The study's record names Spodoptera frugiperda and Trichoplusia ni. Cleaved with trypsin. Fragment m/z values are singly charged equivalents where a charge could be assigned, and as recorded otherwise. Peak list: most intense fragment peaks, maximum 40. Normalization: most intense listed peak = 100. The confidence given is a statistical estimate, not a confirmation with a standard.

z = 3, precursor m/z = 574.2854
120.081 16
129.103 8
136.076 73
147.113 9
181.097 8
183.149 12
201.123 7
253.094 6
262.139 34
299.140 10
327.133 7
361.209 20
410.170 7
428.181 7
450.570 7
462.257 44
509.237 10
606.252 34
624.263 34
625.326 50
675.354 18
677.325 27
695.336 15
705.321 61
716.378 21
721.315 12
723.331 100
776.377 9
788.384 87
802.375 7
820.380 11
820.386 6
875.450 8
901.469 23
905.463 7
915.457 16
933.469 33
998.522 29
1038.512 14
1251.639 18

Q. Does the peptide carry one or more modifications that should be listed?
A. No, nothing to report.

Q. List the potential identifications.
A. EELHDVPLYYTVDK
ID confidence: 0.99

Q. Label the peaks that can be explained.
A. 723.331 = b6, 788.384 = y6, 136.076 = Imm-Y, 705.321 = b6-H2O, 625.326 = y5, 462.257 = y4, 262.139 = y2, 624.263 = b5, 606.252 = b5-H2O, 933.469 = b8, 998.522 = y8, 901.469 = y7, 361.209 = y3, 915.457 = b8-H2O, 695.336 = a6, 299.140 = int. YY-CO, 509.237 = b4, 147.113 = y1, 129.103 = y1-H2O, 428.181 = int. YYT, 410.170 = int. YYT-H2O, 802.375 = b7-H2O, 327.133 = int. YY, 201.123 = int. TV, 253.094 = int. HD, 820.386 = b7

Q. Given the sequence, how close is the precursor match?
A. The expected m/z is 574.2858, making the error -0.7 ppm.

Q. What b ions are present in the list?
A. b4, b5, b6, b7 and b8.